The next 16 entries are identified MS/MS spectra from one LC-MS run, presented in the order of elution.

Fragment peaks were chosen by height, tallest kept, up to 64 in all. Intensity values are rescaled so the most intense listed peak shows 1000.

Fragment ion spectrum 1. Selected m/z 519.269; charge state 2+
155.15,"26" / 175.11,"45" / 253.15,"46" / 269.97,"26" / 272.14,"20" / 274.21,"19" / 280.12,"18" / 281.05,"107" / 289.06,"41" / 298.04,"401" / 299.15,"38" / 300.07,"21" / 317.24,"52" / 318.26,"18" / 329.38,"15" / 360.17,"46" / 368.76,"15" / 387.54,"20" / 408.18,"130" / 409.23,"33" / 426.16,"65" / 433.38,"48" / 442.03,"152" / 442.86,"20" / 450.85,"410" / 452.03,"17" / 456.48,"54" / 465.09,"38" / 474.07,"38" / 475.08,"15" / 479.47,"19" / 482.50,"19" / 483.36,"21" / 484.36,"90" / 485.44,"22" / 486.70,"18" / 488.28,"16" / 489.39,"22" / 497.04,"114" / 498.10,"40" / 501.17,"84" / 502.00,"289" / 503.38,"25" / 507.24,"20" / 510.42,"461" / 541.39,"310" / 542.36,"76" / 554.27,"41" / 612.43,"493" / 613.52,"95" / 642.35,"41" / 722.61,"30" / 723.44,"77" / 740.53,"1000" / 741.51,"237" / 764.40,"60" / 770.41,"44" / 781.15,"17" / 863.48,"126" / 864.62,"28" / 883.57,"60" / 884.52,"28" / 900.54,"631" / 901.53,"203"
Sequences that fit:
- HC[Carbamidomethyl]QAGPLVR: 99%
Molecular formula: C43H72N16O12S
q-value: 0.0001
Taxon: Staphylococcus aureus
Order not fixed by the main ion series: P6-L7
Peak labels: y7 740.53, y8 900.54, y6 612.43, parent-H2O++ 510.42, y8++ 450.85, b2 298.04, y5 541.39, y7 M+1 741.51, y8 M+1 901.53, b3-H2O 408.18, b8 863.48, y6 M+1 613.52, y4 484.36, y7-NH3 723.44, y5 M+1 542.36, b3 426.16, y8-NH3 883.57, b7 764.40, y1 175.11, b5 554.27, b8 M+1 864.62, y8-NH3 M+1 884.52, y4 M+1 485.44, y2 274.21, b2-H2O 280.12

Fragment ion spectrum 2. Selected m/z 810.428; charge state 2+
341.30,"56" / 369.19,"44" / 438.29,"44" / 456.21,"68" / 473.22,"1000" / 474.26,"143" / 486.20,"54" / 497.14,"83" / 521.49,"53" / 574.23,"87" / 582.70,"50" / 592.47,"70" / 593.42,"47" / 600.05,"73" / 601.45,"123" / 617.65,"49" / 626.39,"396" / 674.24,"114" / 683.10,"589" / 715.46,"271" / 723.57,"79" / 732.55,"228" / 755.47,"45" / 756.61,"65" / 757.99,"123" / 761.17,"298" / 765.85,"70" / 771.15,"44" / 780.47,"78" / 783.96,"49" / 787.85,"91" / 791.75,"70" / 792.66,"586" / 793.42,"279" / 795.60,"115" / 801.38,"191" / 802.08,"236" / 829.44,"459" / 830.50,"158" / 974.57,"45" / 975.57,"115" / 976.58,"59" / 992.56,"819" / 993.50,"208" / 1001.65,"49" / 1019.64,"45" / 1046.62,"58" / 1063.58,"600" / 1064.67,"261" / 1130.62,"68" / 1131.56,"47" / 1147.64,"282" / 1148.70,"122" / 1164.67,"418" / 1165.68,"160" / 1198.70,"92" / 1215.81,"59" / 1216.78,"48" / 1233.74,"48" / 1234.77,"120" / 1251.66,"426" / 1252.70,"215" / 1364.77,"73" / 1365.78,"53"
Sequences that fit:
- VGVLSTAYNNKPNSR: 99%
Molecular formula: C69H114N22O23
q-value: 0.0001
Taxon: Staphylococcus aureus
Order not fixed by the main ion series: P12-R15
Peak labels: y4 473.22, y8 992.56, y9 1063.58, y12++ 683.10, y7 829.44, y11 1251.66, y10 1164.67, y11++ 626.39, y14++ 761.17, b11 1147.64, y6 715.46, y9 M+1 1064.67, y13++ 732.55, y11 M+1 1252.70, y8 M+1 993.50, parent-H2O++ 801.38, y10 M+1 1165.68, y7 M+1 830.50, y4 M+1 474.26, y5 601.45, b11 M+1 1148.70, y8-NH3 975.57, y8++ 497.14, y12 1364.77, b11-NH3 1130.62, y8-NH3 M+1 976.58, y9-NH3 1046.62, a4 341.30, y12 M+1 1365.78, b10-H2O 1001.65, y11-H2O 1233.74, b11-NH3 M+1 1131.56, y8-H2O 974.57, b10 1019.64, b4 369.19, b5-H2O 438.29

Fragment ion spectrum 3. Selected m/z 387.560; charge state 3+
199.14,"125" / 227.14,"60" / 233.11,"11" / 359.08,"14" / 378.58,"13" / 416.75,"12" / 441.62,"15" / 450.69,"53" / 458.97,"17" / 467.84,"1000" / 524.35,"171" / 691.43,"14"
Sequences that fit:
- LIYREEIPK: 90%
Molecular formula: C54H89N13O15
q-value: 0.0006
Order not fixed by the main ion series: Y3-K9
Peak labels: y7++ 467.84, y8++ 524.35, a2 199.14

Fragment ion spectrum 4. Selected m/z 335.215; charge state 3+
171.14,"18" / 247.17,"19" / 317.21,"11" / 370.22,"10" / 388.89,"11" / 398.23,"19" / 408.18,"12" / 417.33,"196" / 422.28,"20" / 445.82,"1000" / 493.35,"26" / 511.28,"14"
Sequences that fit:
- IGGIGLAFKK: 99%
Molecular formula: C48H82N12O11
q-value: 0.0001
Taxon: Staphylococcus aureus
Order not fixed by the main ion series: G3-G5, F8-K10
Peak labels: y9++ 445.82, y8++ 417.33, y3 422.28, b5 398.23, b2 171.14, b6 511.28

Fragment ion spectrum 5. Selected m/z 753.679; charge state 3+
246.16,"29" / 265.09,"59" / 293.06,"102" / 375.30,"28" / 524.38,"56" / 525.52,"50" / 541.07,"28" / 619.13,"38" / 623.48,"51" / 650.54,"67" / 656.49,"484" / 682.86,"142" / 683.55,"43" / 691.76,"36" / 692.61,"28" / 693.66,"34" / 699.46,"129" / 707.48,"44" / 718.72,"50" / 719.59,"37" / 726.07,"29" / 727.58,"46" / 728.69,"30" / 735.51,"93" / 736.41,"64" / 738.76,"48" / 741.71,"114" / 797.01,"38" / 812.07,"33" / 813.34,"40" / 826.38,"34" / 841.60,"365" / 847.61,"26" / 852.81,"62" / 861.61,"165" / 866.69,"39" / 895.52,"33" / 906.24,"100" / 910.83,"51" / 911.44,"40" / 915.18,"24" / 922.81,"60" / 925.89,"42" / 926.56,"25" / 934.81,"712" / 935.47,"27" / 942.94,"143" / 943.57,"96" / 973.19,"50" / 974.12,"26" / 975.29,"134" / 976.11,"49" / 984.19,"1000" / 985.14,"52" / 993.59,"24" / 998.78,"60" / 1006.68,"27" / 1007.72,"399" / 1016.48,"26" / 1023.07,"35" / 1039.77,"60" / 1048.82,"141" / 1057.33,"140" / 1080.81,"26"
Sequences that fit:
- YEVGEGMEKREENFADEVK: 99%
Molecular formula: C96H147N25O36S
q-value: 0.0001
Taxon: Staphylococcus aureus
Order not fixed by the main ion series: G6-E8, K9-D16
Peak labels: y17++ 984.19, y16++ 934.81, y17+++ 656.49, b17++ 1007.72, y14++ 841.60, b16++ 942.94, y11++ 682.86, y18++ 1048.82, b18++ 1057.33, y17-H2O++ or y17-NH3++ 975.29, b2 293.06, y15++ 906.24, a2 265.09, b8 895.52, y2 246.16, y3 375.30

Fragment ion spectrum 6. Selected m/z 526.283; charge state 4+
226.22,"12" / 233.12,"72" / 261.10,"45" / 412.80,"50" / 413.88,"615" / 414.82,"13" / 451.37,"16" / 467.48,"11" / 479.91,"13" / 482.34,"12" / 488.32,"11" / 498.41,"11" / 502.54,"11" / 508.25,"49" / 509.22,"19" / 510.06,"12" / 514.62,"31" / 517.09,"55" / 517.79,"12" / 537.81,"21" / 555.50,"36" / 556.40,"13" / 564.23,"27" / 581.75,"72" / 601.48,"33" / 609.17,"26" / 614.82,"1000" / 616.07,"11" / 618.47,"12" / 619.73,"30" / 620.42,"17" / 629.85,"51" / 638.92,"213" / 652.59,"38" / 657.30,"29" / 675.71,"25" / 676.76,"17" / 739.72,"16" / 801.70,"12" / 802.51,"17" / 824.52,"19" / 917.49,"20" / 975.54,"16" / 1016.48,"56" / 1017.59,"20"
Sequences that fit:
- FIVDKENEVSDPKELIAR: 90%
Molecular formula: C93H152N24O31
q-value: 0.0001
Taxon: Staphylococcus aureus
Order not fixed by the main ion series: V3-E8, S10-D11, P12-K13, E14-R18
Peak labels: y16+++ 614.82, y7++ 413.88, b11++ 638.92, a2 233.12, b11-H2O++ 629.85, b2 261.10, y17+++ 652.59, y10-H2O++ 555.50, y5 601.48, y10++ 564.23, b9++ 537.81

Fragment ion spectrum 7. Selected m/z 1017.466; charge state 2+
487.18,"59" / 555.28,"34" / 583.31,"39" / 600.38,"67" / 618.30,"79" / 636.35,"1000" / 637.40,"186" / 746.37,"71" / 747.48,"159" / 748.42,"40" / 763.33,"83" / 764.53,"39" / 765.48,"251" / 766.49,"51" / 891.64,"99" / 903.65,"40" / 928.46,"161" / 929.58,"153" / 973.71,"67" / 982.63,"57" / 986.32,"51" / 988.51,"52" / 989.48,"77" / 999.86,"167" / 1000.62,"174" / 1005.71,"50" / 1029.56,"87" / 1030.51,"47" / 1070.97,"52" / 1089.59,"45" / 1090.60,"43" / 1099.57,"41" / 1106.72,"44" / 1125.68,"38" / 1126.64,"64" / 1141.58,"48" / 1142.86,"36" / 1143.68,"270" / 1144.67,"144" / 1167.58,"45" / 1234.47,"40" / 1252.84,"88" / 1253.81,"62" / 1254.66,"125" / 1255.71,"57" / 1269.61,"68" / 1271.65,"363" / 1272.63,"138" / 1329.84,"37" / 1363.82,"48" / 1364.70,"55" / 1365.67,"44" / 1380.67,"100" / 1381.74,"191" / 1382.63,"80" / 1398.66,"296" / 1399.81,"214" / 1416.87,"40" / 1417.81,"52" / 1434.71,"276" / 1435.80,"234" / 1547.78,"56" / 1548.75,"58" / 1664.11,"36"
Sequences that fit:
- WANDLYQNTYEPGSTFK: 99%
Molecular formula: C93H128N22O30
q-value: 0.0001
Taxon: Staphylococcus aureus
Order not fixed by the main ion series: W1-D4, P12-K17
Peak labels: y6 636.35, y11 1271.65, b11 1398.66, y12 1434.71, y10 1143.68, y7 765.48, y12 M+1 1435.80, b11 M+1 1399.81, b11-NH3 1381.74, y6 M+1 637.40, y8 928.46, y7-H2O 747.48, y10 M+1 1144.67, y11 M+1 1272.63, y11-NH3 1254.66, b11-H2O 1380.67, b7 891.64, y9 1029.56, b6 763.33, b11-NH3 M+1 1382.63, y6-H2O 618.30, b6-NH3 746.37, b10 1269.61, b5 600.38, y10-NH3 1126.64, b4 487.18, y13 M+1 1548.75, y11-NH3 M+1 1255.71, y13 1547.78, b8-NH3 988.51, y7 M+1 766.49, y9 M+1 1030.51, b9-NH3 1089.59, b5-NH3 583.31, y10-H2O 1125.68

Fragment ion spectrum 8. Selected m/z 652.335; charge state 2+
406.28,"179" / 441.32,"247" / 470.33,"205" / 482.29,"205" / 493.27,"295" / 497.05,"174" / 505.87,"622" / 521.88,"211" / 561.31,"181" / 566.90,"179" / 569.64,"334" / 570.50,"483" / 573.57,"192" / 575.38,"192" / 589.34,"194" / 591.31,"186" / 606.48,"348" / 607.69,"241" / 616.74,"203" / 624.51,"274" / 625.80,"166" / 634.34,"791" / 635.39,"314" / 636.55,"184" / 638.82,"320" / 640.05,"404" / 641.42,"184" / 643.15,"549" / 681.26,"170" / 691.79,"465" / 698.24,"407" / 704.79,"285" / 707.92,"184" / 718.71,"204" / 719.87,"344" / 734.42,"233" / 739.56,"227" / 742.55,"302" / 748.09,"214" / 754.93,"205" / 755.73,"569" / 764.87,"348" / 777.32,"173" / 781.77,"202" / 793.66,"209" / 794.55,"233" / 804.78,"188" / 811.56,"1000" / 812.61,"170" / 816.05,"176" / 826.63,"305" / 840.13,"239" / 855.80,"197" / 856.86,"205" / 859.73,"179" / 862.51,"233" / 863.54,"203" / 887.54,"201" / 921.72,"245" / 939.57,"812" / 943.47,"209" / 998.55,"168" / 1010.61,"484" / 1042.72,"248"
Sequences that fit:
- QQIAEQIQAQF: 99%
Molecular formula: C57H90N16O19
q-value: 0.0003
Taxon: Staphylococcus aureus
Order not fixed by the main ion series: Q1-A4, Q10-F11
Peak labels: b7 811.56, b8 939.57, parent-H2O++ 643.15, b9 1010.61, b5 570.50, y5 606.48, y4 493.27, b4 441.32, y6 734.42, y7 863.54, y5-NH3 589.34, b7 M+1 812.61

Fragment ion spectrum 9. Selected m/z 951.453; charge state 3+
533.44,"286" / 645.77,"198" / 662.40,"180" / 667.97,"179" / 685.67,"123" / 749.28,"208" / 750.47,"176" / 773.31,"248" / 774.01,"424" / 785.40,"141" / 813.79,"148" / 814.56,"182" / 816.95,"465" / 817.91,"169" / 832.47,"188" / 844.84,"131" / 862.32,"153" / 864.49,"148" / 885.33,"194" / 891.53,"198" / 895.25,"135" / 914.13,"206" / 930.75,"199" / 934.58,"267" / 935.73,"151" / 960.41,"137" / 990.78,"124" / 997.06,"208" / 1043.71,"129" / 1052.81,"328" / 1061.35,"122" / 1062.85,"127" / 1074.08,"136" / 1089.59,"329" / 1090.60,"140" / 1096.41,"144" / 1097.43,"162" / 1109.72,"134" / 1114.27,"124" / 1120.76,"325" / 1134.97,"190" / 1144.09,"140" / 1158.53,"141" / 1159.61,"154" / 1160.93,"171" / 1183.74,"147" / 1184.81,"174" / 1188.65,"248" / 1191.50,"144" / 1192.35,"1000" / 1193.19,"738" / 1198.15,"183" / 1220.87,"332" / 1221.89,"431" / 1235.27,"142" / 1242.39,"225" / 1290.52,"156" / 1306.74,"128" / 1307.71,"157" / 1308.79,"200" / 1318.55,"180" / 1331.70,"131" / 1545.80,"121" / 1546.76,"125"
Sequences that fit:
- LEQVPTREPGISPYEM[Oxidation]M[Oxidation]LSETQER: 90%
Molecular formula: C120H194N32O44S2
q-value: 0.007
Taxon: Staphylococcus aureus
Order not fixed by the main ion series: L1-V4, P5-I11, P13-L18, T21-R24
Peak labels: y20++ 1192.35, y13++ 816.95, b11 1220.87, b10-H2O 1089.59, b18++ 1052.81, y4 533.44, y6 749.28, y5 662.40, b20++ 1160.93, b12 1307.71, b19++ 1096.41, b10-H2O M+1 1090.60, b18-H2O++ 1043.71, y12 M+1 1546.76, y12 1545.80

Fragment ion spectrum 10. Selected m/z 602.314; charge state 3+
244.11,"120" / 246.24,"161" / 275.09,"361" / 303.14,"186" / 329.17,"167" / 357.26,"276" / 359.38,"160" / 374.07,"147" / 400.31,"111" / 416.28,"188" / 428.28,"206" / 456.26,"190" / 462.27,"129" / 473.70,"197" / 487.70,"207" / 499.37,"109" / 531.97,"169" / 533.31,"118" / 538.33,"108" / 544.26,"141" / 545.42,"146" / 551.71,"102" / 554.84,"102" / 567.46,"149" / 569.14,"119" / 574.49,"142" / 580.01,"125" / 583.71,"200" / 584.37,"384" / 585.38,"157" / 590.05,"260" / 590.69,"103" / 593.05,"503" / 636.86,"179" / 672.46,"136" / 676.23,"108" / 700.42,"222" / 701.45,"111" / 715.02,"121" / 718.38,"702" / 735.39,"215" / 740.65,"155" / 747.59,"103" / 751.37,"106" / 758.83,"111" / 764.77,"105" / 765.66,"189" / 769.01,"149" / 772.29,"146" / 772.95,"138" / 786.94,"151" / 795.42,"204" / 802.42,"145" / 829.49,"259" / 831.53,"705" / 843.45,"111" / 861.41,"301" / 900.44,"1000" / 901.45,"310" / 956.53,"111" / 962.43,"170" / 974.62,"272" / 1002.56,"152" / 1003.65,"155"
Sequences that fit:
- SQTTVTENIINAADSLK: 99%
Molecular formula: C75H129N21O30
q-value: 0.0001
Taxon: Staphylococcus aureus
Order not fixed by the main ion series: S1-Q2, T3-N8, N11-A12, D14-K17
Peak labels: y8 831.53, y7 718.38, b8 861.41, b9 974.62, y7-H2O 700.42, b9++ 487.70, y15++ 795.42, y8++ 416.28, b12++ 636.86, b10++ 544.26, b13++ 672.46, y4 462.27, y5 533.31, b4-H2O 400.31, y7-H2O M+1 701.45, b5-H2O 499.37

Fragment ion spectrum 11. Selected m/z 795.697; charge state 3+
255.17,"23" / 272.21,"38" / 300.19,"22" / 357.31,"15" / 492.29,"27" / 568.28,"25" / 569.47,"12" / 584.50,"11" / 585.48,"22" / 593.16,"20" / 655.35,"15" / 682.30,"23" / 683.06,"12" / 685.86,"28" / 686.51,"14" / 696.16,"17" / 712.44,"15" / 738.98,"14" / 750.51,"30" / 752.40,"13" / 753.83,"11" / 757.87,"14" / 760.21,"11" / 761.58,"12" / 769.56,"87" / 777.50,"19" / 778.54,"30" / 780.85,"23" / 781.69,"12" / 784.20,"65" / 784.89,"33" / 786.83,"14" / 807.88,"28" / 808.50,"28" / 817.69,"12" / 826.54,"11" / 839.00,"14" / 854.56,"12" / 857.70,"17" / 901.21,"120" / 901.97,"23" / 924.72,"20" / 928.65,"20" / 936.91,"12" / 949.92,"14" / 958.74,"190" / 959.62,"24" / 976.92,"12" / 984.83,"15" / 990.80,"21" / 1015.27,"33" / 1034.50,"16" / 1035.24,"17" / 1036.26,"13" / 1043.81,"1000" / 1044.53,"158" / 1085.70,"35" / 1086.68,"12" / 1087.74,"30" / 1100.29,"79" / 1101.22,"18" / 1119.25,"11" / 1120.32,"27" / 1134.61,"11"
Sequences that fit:
- WLGLDWDESVDKDNGYGPYR: 99%
Molecular formula: C108H149N27O35
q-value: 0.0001
Taxon: Staphylococcus aureus
Order not fixed by the main ion series: G3-L4, S9-Y16, G17-R20
Peak labels: y18++ 1043.81, y16++ 958.74, y15++ 901.21, y19++ 1100.29, a2 272.21, y13++ 750.51, y12++ 685.86, y14++ 807.88, y4 492.29, b5 585.48, b2 300.19

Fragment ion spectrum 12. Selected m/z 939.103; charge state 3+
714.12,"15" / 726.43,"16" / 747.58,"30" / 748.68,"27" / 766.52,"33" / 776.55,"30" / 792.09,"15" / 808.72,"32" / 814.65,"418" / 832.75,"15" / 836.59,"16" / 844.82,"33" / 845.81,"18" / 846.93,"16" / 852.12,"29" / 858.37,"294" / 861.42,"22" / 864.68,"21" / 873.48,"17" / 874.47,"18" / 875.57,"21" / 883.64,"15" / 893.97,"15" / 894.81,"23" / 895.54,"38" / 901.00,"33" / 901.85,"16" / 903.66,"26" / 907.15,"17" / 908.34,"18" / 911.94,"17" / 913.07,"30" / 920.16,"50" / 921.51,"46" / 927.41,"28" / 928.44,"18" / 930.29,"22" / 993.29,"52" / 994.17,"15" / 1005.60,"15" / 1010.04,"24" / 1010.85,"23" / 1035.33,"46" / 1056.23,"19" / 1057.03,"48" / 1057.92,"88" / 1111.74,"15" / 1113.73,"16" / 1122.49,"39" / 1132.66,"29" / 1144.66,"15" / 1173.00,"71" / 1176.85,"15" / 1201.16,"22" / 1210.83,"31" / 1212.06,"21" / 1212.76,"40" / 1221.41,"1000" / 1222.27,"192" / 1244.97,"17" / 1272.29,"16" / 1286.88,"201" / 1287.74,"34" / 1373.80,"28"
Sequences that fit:
- DQMPTEEEQFEAYKEVLEAMGGKR: 90%
Molecular formula: C120H187N31O43S2
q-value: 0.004
Taxon: Staphylococcus aureus
Order not fixed by the main ion series: D1-Q2, P4-E6, E7-Q9, F10-V16, L17-R24
Peak labels: y21++ 1221.41, y21+++ 814.65, y22+++ 858.37, y22++ 1286.88, y18++ 1057.92, y8 861.42, y15++ 864.68

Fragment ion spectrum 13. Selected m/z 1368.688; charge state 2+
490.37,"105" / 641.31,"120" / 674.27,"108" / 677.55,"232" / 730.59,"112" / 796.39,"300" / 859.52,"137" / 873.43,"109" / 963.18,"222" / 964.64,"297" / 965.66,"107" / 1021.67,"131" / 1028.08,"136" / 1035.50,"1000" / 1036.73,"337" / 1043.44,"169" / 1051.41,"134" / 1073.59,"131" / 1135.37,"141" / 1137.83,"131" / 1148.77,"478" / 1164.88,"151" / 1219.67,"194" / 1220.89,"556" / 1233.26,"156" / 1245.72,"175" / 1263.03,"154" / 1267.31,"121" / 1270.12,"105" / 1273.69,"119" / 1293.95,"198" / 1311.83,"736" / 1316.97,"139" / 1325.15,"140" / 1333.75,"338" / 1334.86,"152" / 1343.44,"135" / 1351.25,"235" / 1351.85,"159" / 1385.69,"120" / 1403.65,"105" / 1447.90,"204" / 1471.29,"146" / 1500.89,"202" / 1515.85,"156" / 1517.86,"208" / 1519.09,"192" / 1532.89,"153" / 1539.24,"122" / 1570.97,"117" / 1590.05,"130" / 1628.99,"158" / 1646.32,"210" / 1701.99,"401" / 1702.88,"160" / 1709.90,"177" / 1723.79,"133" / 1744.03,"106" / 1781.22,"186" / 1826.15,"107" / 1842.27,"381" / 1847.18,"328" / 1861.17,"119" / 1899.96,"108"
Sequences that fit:
- DKATSNIC[Carbamidomethyl]SNQALNALASSIAMSALGK: 90%
Molecular formula: C112H194N34O41S2
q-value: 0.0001
Taxon: Staphylococcus aureus
Order not fixed by the main ion series: D1-I7, S9-L13, N14-A15, S18-I20, A21-L25, G26-K27
Peak labels: y11 1035.50, y12 1148.77, b16 1701.99, y14 1333.75, y19 1847.18, y10 964.64, y7 677.55, b14 or y16 1517.86, b14-NH3 or y16-NH3 1500.89, b11 or y13 1219.67, b16 M+1 1702.88, y17-NH3 1628.99, y14 M+1 1334.86, y9-H2O 859.52, b10-H2O 1073.59, b25++ 1267.31, b13-H2O 1385.69, b12-NH3 1273.69, b15-H2O 1570.97, b7 730.59, b8-NH3 873.43, y10 M+1 965.66, b13 1403.65

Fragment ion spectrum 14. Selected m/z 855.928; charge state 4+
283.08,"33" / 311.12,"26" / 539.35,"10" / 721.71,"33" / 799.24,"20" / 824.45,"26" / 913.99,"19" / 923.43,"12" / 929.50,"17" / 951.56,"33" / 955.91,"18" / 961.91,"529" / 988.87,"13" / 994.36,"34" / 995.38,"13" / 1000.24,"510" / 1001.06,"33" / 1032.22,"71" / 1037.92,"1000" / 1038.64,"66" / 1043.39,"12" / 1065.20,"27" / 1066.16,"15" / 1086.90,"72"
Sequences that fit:
- YFIDPTTLGEGGLKEYFENEELIEPFNKK: 90%
Molecular formula: C159H234N34O50
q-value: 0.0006
Taxon: Staphylococcus aureus
Order not fixed by the main ion series: Y1-F2, P5-L8, G9-K29
Peak labels: y27+++ 1037.92, y25+++ 961.91, y26+++ 1000.24, b8 951.56, a2 283.08, b2 311.12, y21+++ 824.45, b4 539.35

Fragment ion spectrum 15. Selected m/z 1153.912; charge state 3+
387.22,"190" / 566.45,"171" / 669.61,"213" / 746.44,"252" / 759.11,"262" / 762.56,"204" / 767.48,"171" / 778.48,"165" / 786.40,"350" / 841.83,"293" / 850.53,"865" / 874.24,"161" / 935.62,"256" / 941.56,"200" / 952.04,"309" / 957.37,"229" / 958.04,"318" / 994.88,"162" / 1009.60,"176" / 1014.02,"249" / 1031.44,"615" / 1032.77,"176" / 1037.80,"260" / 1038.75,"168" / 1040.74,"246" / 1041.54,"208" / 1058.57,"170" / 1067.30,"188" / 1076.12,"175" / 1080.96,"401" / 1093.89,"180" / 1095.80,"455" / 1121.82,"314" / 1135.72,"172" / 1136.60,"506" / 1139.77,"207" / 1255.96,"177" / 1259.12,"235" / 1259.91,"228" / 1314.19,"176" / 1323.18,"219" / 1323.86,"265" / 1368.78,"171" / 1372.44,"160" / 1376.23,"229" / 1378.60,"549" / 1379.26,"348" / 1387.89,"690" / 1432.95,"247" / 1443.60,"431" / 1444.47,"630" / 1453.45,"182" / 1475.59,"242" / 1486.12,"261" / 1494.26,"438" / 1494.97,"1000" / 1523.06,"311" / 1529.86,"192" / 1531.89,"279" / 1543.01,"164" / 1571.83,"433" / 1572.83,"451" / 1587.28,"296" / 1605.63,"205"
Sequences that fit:
- NGDWTLQQLVDYLTIKPC[Carbamidomethyl]ETFNLEYGTLK: 90%
Molecular formula: C157H239N37O49S
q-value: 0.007
Taxon: Staphylococcus aureus
Order not fixed by the main ion series: N1-D3, L6-Q7, L9-D11, L13-I15, P17-K29
Peak labels: y14++ 850.53, y18++ 1095.80, y13 M+1 1572.83, y25++ 1494.26, y13 1571.83, y24++ 1443.60, y13++ 786.40, y26++ 1587.28, y17++ 1014.02, y21++ 1259.12, y22++ 1323.18

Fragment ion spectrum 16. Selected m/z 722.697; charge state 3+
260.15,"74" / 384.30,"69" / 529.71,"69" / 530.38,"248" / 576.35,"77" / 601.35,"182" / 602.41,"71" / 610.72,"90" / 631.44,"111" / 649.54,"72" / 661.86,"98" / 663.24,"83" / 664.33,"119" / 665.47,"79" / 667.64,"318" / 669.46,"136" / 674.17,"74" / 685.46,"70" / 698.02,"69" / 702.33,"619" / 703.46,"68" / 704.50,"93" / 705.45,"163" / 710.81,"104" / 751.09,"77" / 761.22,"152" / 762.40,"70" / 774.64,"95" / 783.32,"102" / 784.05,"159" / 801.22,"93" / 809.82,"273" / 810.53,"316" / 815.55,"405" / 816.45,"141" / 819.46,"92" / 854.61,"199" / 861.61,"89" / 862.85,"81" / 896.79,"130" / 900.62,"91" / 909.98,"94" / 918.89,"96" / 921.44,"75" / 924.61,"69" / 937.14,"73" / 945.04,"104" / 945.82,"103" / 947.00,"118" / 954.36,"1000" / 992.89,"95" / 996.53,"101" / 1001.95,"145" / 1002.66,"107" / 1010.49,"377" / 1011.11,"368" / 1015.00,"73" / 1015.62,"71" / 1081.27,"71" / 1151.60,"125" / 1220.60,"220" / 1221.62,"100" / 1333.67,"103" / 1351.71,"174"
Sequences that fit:
- GC[Carbamidomethyl]SIEDVYNLSIITAAQALQ: 90%
Molecular formula: C93H152N24O33S
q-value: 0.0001
Taxon: Staphylococcus aureus
Order not fixed by the main ion series: G1-Y8, N9-L10, S11-I12
Peak labels: b18++ 954.36, y7 702.33, y8 815.55, b19++ 1010.49, b12-H2O++ 667.64, y5 530.38, b11-H2O 1220.60, b16++ 854.61, y6 601.35, b12 1351.71, y8 M+1 816.45, b10 1151.60, b18-H2O++ 945.04, b12-H2O 1333.67, b14++ 783.32, b11-H2O M+1 1221.62, b17++ 918.89, b14-H2O++ 774.64, b10++ 576.35, y2 260.15, y6 M+1 602.41, y10 1015.62, y7-NH3 685.46, b8 924.61, y7 M+1 703.46

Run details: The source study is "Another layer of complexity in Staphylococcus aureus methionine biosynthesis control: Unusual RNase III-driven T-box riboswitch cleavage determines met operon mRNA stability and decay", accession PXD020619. organism=Staphylococcus aureus subsp. aureus str. Newman. The proteins underwent trypsin digestion. Peptide fragmentation: CID. Fragment masses are of low resolution, good to about 0.5 m/z.